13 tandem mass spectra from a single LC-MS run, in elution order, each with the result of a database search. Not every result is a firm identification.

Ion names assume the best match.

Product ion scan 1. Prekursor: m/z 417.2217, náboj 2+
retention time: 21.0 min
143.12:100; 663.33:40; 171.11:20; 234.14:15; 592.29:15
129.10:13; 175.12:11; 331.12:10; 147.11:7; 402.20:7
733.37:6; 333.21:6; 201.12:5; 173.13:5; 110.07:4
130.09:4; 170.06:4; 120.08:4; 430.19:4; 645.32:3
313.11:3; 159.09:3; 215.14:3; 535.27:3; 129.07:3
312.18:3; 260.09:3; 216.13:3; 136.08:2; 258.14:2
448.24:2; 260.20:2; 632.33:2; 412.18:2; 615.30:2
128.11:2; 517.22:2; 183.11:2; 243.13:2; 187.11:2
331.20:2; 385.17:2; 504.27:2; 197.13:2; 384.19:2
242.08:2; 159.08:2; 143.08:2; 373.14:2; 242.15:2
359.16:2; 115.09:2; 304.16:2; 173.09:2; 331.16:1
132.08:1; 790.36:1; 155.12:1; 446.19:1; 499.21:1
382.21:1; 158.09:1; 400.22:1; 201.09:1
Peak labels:
- int AG, 129.07
- y(1)-H2O, 129.10
- y(1)-NH3, 130.09
- a(2), 143.12
- y(1), 147.11
- b(2), 171.11
- int VS, 187.11
- y(2)-H2O, 216.13
- y(2), 234.14
- int GSD-H2O, 242.08
- b(3), 242.15
- int GSD, 260.09
- int AGSD, 331.12
- y(3), 333.21
- int GSDV, 359.16
- y(4), 448.24
- y(5), 535.27
- y(6), 592.29
- y(7)-H2O, 645.32
- y(7), 663.33
Call: GIAGSDVSK
Certainty: confident, 99%
Other contenders: none
Precursor error: -0.2 ppm
Peptide ends: one end was not made by the enzyme
Stretches of unproven order: G1-I2

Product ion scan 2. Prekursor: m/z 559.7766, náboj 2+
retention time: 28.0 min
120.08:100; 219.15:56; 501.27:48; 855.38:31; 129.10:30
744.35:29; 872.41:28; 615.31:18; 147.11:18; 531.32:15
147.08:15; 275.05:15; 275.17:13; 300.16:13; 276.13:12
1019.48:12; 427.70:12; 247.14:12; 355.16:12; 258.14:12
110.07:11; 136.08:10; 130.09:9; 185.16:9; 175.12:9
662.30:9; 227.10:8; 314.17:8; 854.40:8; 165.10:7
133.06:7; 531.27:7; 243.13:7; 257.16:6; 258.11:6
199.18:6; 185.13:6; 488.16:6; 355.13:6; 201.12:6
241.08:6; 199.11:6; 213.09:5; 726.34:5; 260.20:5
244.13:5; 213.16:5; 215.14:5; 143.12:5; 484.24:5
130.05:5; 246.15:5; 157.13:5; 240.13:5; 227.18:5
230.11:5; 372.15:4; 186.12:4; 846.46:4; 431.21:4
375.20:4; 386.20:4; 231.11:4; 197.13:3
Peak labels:
- imm. F, 120.08
- y(1)-H2O, 129.10
- y(1)-NH3, 130.09
- y(1), 147.11
- int PE-CO, 199.11
- a(2), 219.15
- int PE, 227.10
- int QE-CO, 230.11
- b(2), 247.14
- y(2)-H2O, 257.16
- int QE, 258.11
- y(2)-NH3, 258.14
- y(2), 275.17
- int FQ, 276.13
- int PEQ, 355.16
- int QEN, 372.15
- b(3), 375.20
- y(3)-H2O, 386.20
- y(7)-H2O(2+), 427.70
- y(4)-NH3, 484.24
- y(4), 501.27
- y(5), 615.31
- y(6)-H2O, 726.34
- y(6), 744.35
- y(7)-H2O, 854.40
- y(7)-NH3, 855.38
- y(7), 872.41
- y(8), 1019.48
Call: VFQENPEQK
Certainty: confident, 99%
Other contenders: none
Precursor error: -1.6 ppm
Peptide ends: one end was not made by the enzyme
Stretches of unproven order: P6-E7

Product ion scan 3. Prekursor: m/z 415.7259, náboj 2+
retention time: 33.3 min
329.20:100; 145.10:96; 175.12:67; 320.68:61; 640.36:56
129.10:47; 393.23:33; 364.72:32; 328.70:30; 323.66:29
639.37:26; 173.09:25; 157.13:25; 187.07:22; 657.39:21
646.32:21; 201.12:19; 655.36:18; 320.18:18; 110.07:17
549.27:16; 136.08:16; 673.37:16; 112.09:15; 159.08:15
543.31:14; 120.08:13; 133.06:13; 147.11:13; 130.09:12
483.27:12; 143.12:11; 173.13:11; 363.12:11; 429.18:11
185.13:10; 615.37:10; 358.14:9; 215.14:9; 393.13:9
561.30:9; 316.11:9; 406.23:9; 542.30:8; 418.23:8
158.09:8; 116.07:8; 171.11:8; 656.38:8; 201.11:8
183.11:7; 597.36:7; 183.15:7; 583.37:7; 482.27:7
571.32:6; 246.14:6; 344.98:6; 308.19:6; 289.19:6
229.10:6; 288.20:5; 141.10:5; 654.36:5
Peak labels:
- y(1)-H2O, 129.10
- y(1)-NH3, 130.09
- y(1), 147.11
- a(2), 157.13
- b(2), 185.13
- y(4)-NH3(2+), 201.11
- y(2)-NH3, 201.12
- y(3), 289.19
- y(6)(2+), 323.66
- y(4), 418.23
- y(5), 549.27
- y(6), 646.32
Call: LAPMEAAK
Certainty: probable, 85%
Other contenders: none
Precursor error: +0.6 ppm
Peptide ends: one end was not made by the enzyme
Stretches of unproven order: L1-A2

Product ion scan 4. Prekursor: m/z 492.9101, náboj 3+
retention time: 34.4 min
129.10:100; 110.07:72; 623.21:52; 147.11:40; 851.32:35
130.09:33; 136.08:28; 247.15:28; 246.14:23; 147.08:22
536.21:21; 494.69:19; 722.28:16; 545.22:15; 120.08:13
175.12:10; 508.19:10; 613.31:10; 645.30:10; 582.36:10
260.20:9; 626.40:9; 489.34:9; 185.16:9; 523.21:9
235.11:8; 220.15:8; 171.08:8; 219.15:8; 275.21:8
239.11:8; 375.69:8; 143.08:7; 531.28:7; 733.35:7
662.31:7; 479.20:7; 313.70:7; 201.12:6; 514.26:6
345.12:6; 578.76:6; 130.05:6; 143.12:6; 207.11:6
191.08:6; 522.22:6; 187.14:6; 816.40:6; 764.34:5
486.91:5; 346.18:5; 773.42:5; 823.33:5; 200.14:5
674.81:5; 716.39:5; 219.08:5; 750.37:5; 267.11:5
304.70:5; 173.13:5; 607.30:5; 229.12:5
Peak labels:
- imm. H, 110.07
- y(1)-H2O, 129.10
- y(1)-NH3, 130.09
- imm. Y, 136.08
- y(1), 147.11
- int VE-CO, 201.12
- int VE, 229.12
- int HT, 239.11
- int EH, 267.11
- y(2), 275.21
- y(5)-H2O(2+), 304.70
- y(5)(2+), 313.70
- b(3), 345.12
- precursor-H2O(3+), 486.91
- y(4), 489.34
- b(8)(2+), 494.69
- b(4), 508.19
- b(9)-H2O(2+), 536.21
- b(9)(2+), 545.22
- b(5), 623.21
- y(5), 626.40
- b(6), 722.28
- a(7), 823.33
- b(7), 851.32
Call: M(ox)T(-h2o)NYDVEHTIKK
Certainty: possible, 45%
Other contenders: M(ox)TNYD(-h2o)VEHTIKK (unlikely, 35%); M(ox)TNYDVE(-h2o)HTIKK (unlikely, 5%)

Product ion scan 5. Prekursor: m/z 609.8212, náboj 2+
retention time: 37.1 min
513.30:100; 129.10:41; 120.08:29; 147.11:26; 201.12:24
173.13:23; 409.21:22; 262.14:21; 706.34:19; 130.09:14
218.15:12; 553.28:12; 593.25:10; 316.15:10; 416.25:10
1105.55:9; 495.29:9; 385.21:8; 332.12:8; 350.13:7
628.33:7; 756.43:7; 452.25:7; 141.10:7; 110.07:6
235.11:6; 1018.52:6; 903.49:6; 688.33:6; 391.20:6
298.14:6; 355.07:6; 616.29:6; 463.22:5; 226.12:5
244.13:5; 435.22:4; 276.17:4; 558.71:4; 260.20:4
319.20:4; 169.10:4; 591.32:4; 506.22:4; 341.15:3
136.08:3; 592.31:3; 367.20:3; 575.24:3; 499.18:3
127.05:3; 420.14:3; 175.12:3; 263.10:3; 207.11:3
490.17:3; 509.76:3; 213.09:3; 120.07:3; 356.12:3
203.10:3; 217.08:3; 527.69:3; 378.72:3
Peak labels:
- imm. F, 120.08
- y(1)-H2O, 129.10
- y(1)-NH3, 130.09
- y(1), 147.11
- a(2), 173.13
- b(2), 201.12
- int DP, 213.09
- y(2), 218.15
- int DF-CO, 235.11
- int KD, 244.13
- int DF, 263.10
- int FK, 276.17
- b(3)-H2O, 298.14
- b(3), 316.15
- y(3), 319.20
- int SDF-H2O, 332.12
- int SDF, 350.13
- int PPTA, 367.20
- y(7)(2+), 378.72
- int DFK, 391.20
- y(4), 416.25
- a(4), 435.22
- y(8)(2+), 452.25
- b(4), 463.22
- y(5)-H2O, 495.29
- int DFKD, 506.22
- y(9)(2+), 509.76
- y(5), 513.30
- y(10)(2+), 553.28
- b(5), 591.32
- y(6), 628.33
- b(6)-H2O, 688.33
- b(6), 706.34
- y(7), 756.43
- y(8), 903.49
- y(9), 1018.52
- y(10), 1105.55
Call: ISDFKDPPTAK
Certainty: confident, 99%
Other contenders: none
Precursor error: -1.1 ppm
Peptide ends: one end was not made by the enzyme
Stretches of unproven order: none

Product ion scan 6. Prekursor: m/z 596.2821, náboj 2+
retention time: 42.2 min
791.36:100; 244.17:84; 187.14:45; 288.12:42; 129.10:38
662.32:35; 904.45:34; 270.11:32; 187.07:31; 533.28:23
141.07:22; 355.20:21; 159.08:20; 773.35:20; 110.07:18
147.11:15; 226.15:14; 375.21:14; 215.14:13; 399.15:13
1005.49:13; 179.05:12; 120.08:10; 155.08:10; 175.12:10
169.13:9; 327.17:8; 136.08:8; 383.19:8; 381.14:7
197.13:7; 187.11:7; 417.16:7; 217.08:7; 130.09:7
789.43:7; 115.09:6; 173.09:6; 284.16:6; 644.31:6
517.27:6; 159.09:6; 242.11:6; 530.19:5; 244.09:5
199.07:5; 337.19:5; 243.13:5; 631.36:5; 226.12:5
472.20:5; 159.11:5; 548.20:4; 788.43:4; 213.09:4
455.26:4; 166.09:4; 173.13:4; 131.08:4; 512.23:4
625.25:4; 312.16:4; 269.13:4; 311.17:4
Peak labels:
- y(1)-H2O, 129.10
- y(1)-NH3, 130.09
- y(1), 147.11
- a(2), 159.08
- b(2), 187.07
- int TI-CO, 187.14
- int TI-H2O, 197.13
- int DT-H2O, 199.07
- int TI, 215.14
- int DT, 217.08
- y(2)-H2O, 226.15
- int IE, 243.13
- y(2), 244.17
- b(3)-H2O, 270.11
- b(3), 288.12
- y(3), 375.21
- b(4)-H2O, 383.19
- int EEGT, 417.16
- b(5)-H2O, 512.23
- y(5), 533.28
- y(6)-H2O, 644.31
- y(6), 662.32
- y(7)-H2O, 773.35
- y(7), 791.36
- y(8), 904.45
- y(9), 1005.49
Call: ADTIEEGTMPK
Certainty: confident, 99%
Other contenders: none
Precursor error: +0.6 ppm
Peptide ends: one end was not made by the enzyme
Stretches of unproven order: A1-D2, G7-T8

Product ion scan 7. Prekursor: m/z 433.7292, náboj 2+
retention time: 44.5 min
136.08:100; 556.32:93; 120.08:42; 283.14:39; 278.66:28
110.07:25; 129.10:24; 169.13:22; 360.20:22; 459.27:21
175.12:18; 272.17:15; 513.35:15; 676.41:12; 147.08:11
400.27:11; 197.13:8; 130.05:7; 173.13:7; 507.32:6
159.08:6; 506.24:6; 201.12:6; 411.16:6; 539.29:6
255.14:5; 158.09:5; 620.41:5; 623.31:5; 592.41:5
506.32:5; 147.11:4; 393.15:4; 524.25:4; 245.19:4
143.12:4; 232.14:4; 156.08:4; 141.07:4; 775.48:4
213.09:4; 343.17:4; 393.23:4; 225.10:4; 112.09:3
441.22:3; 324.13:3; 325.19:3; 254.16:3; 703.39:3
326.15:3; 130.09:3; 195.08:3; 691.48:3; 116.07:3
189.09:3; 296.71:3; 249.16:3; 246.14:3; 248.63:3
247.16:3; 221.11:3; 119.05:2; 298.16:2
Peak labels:
- imm. R-NH3, 112.09
- imm. F, 120.08
- imm. Y, 136.08
- y(1)-NH3, 158.09
- int PV-CO, 169.13
- y(1), 175.12
- int PV, 197.13
- y(2), 232.14
- y(5)(2+), 278.66
- a(2), 283.14
- int PVQ, 325.19
- y(3)-NH3, 343.17
- y(3), 360.20
- y(4), 459.27
- y(5)-NH3, 539.29
- y(5), 556.32
- y(6), 703.39
Call: YFPVQGR
Certainty: confident, 99%
Other contenders: none
Precursor error: -0.9 ppm
Peptide ends: one end was not made by the enzyme
Stretches of unproven order: none

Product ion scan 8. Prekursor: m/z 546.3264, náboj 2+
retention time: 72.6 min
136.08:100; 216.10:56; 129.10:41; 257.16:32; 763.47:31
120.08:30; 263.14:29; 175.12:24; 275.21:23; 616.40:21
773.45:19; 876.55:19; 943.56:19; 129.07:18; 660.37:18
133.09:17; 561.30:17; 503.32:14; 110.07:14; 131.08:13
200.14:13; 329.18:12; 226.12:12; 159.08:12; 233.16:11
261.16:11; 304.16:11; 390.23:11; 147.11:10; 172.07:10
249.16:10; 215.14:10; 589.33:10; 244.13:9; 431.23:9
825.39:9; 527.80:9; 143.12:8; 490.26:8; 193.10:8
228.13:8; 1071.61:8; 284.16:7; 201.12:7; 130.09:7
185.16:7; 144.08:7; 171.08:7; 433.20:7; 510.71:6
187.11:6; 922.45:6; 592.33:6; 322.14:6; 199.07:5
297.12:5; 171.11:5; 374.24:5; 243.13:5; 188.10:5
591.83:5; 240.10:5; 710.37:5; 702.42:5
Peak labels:
- imm. F, 120.08
- y(1)-H2O, 129.10
- y(1)-NH3, 130.09
- y(1), 147.11
- a(2), 188.10
- b(2)-NH3, 199.07
- b(2), 216.10
- y(2), 275.21
- b(3), 329.18
- int LFI, 374.24
- y(3), 390.23
- y(4), 503.32
- b(5), 589.33
- y(5), 616.40
- b(6), 702.42
- y(6), 763.47
- y(7), 876.55
Call: TNLFILDKK
Certainty: confident, 99%
Other contenders: none
Precursor error: -0.4 ppm
Peptide ends: one end was not made by the enzyme
Stretches of unproven order: T1-N2

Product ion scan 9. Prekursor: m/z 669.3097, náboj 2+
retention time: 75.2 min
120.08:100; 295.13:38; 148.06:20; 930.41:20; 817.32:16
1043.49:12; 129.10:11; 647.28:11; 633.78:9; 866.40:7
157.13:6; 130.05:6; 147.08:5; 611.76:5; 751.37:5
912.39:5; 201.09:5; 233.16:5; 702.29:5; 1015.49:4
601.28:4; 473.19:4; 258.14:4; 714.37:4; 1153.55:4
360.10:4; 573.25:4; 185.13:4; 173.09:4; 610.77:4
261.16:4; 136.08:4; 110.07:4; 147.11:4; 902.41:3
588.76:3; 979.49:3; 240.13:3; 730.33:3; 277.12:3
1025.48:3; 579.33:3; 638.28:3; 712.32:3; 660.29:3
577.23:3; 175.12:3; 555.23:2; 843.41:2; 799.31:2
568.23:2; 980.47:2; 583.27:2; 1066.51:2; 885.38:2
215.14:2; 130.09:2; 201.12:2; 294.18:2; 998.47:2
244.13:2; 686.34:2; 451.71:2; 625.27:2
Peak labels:
- imm. F, 120.08
- y(1)-H2O, 130.05
- y(1), 148.06
- a(2), 173.09
- b(2), 201.09
- int LF-CO, 233.16
- int EK-H2O, 240.13
- int KD, 244.13
- int EK, 258.14
- int LF, 261.16
- y(2)-H2O, 277.12
- y(2), 295.13
- int DED, 360.10
- int DEDL, 473.19
- b(5), 573.25
- b(6), 702.29
- b(7)-H2O, 799.31
- b(7), 817.32
- a(8), 902.41
- b(8)-H2O, 912.39
- b(8), 930.41
- a(9), 1015.49
- b(9)-H2O, 1025.48
- b(9), 1043.49
Call: AEEKDEDLLFE
Certainty: confident, 99%
Other contenders: none
Precursor error: +1.0 ppm
Peptide ends: one end was not made by the enzyme
Stretches of unproven order: A1-E2, E3-D5

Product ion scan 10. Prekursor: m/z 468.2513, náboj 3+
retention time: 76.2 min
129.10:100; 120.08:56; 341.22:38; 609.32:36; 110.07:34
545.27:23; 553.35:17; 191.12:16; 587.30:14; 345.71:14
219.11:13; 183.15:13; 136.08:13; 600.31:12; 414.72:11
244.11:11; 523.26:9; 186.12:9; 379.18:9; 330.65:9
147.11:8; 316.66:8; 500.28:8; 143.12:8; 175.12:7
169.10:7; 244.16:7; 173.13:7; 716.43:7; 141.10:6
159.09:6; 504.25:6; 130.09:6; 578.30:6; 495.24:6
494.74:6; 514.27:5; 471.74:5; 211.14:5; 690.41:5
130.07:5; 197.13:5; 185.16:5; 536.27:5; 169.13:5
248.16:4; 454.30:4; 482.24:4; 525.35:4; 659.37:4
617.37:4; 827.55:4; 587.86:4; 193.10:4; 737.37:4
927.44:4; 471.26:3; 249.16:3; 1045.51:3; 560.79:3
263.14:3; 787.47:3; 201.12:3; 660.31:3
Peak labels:
- y(1)-H2O, 129.10
- y(1)-NH3, 130.09
- y(1), 147.11
- imm. W, 159.09
- b(2)-NH3, 169.10
- b(2), 186.12
- y(2), 248.16
- b(6)(2+), 330.65
- b(7)(2+), 379.18
- y(8)-H2O(2+), 495.24
- y(8)(2+), 504.25
- y(9)(2+), 560.79
- b(10)(2+), 578.30
- y(10)-H2O(2+), 600.31
- y(10)(2+), 609.32
- b(6), 660.31
Call: GKPLPEPVLWTK with a calcium ion in place of two protons (+37.947 Da) (unlocalised)
Certainty: probable, 90%
Other contenders: none

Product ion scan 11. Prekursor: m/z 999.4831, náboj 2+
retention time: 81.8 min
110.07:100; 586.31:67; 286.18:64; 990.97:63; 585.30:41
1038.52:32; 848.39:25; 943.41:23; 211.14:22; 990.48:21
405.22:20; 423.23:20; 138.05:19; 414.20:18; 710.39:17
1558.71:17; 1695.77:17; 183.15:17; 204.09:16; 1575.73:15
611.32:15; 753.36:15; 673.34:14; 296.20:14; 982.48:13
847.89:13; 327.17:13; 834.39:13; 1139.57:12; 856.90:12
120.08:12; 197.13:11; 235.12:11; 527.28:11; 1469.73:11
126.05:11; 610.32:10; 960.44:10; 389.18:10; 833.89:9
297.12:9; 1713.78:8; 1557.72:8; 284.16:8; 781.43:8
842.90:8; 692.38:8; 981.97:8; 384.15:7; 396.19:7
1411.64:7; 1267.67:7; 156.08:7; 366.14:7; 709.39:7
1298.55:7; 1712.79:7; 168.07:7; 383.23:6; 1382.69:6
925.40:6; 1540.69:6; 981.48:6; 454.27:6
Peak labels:
- imm. H, 110.07
- imm. F, 120.08
- int PL-CO, 183.15
- int PL, 211.14
- int HP, 235.12
- y(3), 286.18
- b(4)-NH3, 297.12
- b(5)-NH3, 384.15
- y(4)-H2O, 405.22
- y(4), 423.23
- int PEELFH, 753.36
- y(15)-NH3(2+), 834.39
- b(16)-H2O(2+), 847.89
- b(16)-NH3(2+), 848.39
- b(16)(2+), 856.90
- b(10)-NH3, 943.41
- b(10), 960.44
- precursor-H2O(2+), 990.48
- precursor-NH3(2+), 990.97
- y(9), 1038.52
- y(10), 1139.57
- y(11), 1267.67
- b(13)-NH3, 1298.55
- y(12), 1382.69
- b(14)-NH3, 1411.64
- y(13), 1469.73
- b(15)-H2O, 1557.72
- b(15)-NH3, 1558.71
- b(15), 1575.73
- b(16)-NH3, 1695.77
- b(16), 1712.79
- b(16) iso1, 1713.78
Call: QGGASQSDKTPEELFHPLG
Certainty: probable, 90%
Other contenders: none
Precursor error: +1.3 ppm
Peptide ends: one end was not made by the enzyme
Stretches of unproven order: Q1-Q6, P11-F15, P17-G19

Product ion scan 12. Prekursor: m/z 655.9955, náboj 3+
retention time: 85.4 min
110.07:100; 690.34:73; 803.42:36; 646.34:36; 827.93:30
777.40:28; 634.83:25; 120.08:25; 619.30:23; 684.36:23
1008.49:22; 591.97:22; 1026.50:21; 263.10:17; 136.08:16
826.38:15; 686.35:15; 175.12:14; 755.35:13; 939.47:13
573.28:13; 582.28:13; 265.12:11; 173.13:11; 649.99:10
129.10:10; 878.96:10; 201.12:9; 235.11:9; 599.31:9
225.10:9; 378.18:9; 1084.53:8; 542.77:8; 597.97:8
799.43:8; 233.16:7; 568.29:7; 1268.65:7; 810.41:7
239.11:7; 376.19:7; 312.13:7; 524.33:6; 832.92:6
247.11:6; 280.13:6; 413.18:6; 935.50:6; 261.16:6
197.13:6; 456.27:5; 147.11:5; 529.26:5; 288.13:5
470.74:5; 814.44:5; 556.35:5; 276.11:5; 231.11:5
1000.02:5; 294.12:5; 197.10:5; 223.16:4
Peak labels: none
Call: unknown

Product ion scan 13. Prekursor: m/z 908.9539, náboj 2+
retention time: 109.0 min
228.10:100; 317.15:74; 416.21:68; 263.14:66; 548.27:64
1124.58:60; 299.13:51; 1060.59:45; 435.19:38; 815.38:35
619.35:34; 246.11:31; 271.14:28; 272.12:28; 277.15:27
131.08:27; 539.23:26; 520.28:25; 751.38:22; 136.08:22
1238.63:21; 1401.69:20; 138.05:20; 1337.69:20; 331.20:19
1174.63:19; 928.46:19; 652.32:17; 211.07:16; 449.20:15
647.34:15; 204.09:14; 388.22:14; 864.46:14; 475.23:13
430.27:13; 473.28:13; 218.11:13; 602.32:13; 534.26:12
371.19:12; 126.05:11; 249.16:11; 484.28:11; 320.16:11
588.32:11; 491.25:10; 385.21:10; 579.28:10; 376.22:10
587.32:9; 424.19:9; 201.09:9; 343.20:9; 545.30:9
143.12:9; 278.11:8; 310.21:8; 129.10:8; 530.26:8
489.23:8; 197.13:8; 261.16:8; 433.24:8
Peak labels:
- y(1)-H2O, 129.10
- a(1), 131.08
- imm. Y, 136.08
- int PV, 197.13
- a(2), 218.11
- b(2)-H2O, 228.10
- b(2), 246.11
- int IY-CO, 249.16
- y(2), 261.16
- int VY, 263.14
- int IY, 277.15
- int YN, 278.11
- b(3)-H2O, 299.13
- int PVI, 310.21
- b(3), 317.15
- int VIY, 376.22
- a(4), 388.22
- b(4), 416.21
- int PVIY, 473.28
- y(4)-CH4SO, 475.23
- y(4), 539.23
- b(5), 579.28
- y(5)-CH4SO, 588.32
- y(5), 652.32
- y(6)-CH4SO, 751.38
- y(6), 815.38
- y(7)-CH4SO, 864.46
- y(7), 928.46
- y(9)-CH4SO, 1060.59
- y(9), 1124.58
- y(10)-CH4SO, 1174.63
- y(10), 1238.63
- y(11)-CH4SO, 1337.69
- y(11), 1401.69
Call: (cam)-TSAVYNPVIYIMM(ox)NK
Certainty: possible, 45%
Other contenders: (cam)-TSAVYNPVIYIM(ox)MNK (unlikely, 25%)

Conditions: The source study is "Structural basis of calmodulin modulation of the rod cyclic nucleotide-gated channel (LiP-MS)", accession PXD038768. The sample was obtained from Bos taurus. Conditions of this sample: material: rod outer segment membranes. Digestion: trypsin. For these measurements the instrument was Orbitrap Exploris 480 and fragmentation was done by HCD.